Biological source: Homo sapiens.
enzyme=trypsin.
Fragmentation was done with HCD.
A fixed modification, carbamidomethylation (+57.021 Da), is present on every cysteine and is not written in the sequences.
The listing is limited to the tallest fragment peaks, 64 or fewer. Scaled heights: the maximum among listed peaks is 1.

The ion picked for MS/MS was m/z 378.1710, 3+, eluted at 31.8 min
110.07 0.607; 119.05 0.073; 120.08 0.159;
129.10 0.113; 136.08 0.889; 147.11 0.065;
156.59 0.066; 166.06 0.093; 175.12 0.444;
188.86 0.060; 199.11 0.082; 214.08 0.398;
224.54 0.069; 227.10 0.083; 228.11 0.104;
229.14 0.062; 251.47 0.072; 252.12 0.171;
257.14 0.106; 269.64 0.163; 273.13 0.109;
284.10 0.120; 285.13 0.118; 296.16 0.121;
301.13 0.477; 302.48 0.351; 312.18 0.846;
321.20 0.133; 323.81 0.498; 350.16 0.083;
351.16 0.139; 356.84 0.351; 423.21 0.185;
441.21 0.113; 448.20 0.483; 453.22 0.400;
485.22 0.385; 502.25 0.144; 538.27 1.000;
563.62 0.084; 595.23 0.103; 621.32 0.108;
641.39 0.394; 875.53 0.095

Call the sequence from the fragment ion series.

The precursor appears at m/z 378.1710 with charge 3+; its neutral mass is 1131.491 Da.

We read the y series from the C-terminus, starting from water plus a proton (19.018):
y1 175.12: +156.10 = R
y2 312.18: +137.06 = H
y3 441.21: +129.03 = E
y4 538.27: +97.06 = P
Remainder from the last y ion to MH+: 594.23 = residues left unassigned

b ions, from the N-terminus, starting at a proton (1.007):
b2 301.13: +300.12 = a gap that could be H + Y, or N + W
b3 448.20: +147.07 = F
b4 595.23: +147.03 = M(+15.99)

Putting the steps together: <300.12>FM(ox)PEHR. This is not a full sequence.

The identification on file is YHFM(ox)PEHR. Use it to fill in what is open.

Gap 300.12 -> YH (300.122)
The whole peptide comes to 1131.492 Da, against 1131.491 measured.

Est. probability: 0.99
Peak annotations:
538.27: y4
136.08: imm Y
312.18: y2
110.07: imm H
323.81: y7 3+
448.20: b3
301.13: b2
175.12: y1
453.22: y7-CH4SO 2+
485.22: y7 2+
356.84: p-CH4SO 3+
423.21: y3-H2O
269.64: y4 2+
120.08: imm F
285.13: internal HF
441.21: y3
273.13: a2
257.14: internal HF-CO
595.23: b4
227.10: internal PE
199.11: internal PE-CO
156.59: y2 2+